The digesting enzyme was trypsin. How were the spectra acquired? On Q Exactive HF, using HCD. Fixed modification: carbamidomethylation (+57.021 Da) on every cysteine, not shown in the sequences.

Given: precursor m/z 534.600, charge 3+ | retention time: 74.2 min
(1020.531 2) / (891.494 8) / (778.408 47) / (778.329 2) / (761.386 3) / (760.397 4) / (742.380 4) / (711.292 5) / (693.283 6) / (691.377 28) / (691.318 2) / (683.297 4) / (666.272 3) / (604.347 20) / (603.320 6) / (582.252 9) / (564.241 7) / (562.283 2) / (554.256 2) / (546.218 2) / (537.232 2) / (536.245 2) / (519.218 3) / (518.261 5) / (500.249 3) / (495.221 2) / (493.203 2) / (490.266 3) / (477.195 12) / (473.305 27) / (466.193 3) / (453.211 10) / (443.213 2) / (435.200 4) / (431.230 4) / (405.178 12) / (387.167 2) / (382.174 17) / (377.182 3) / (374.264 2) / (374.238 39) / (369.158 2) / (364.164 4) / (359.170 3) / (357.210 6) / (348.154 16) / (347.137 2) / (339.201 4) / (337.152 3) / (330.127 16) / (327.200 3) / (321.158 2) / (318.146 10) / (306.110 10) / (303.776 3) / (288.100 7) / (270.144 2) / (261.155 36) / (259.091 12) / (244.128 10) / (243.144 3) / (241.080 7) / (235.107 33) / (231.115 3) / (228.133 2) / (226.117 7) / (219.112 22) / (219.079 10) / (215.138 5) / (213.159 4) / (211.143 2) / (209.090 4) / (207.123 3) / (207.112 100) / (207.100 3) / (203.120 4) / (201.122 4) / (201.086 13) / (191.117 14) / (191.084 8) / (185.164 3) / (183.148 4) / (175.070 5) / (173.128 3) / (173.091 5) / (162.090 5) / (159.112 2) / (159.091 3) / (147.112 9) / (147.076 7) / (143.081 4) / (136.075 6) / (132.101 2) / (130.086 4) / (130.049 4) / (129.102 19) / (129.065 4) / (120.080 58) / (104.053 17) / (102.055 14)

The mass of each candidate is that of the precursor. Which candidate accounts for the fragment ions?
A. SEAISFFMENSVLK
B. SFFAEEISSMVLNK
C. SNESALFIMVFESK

B = SFFAEEISSMVLNK.

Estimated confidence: confident
Fragment matches:
- 147.112: y1
- 261.155: y2
- 374.238: y3
- 473.305: y4
- 604.347: y5
- 691.377: y6
- 778.408: y7
- 891.494: y8
- 1020.531: y9
- 235.107: b2
- 382.174: b3
- 453.211: b4
- 582.252: b5
- 711.292: b6
- 129.102: y1-H2O
- 130.086: y1-NH3
- 243.144: y2-H2O
- 244.128: y2-NH3
- 357.210: y3-NH3
- 760.397: y7-H2O
- 761.386: y7-NH3
- 364.164: b3-H2O
- 435.200: b4-H2O
- 564.241: b5-H2O
- 693.283: b6-H2O
- 207.112: a2
- 554.256: a5
- 683.297: a6
- 147.076: int SS-CO
- 173.091: int AE-CO
- 173.128: int IS-CO
- 175.070: int SS
- 185.164: int VL-CO
- 191.084: int SM-CO
- 191.117: int FA-CO
- 201.086: int AE
- 201.122: int IS
- 203.120: int MV-CO
- 213.159: int VL
- 219.079: int SM
- 219.112: int FA
- 228.133: int LN
- 231.115: int MV
- 241.080: int EE-H2O
- 259.091: int EE
- 288.100: int SSM-H2O
- 306.110: int SSM
- 318.146: int SMV
- 327.200: int VLN
- 330.127: int AEE
- 348.154: int FAE
- 405.178: int SSMV
- 431.230: int SMVL
- 443.213: int AEEI
- 477.195: int FAEE
- 495.221: int FFAE
- 102.055: immonium E
- 104.053: immonium M
- 120.080: immonium F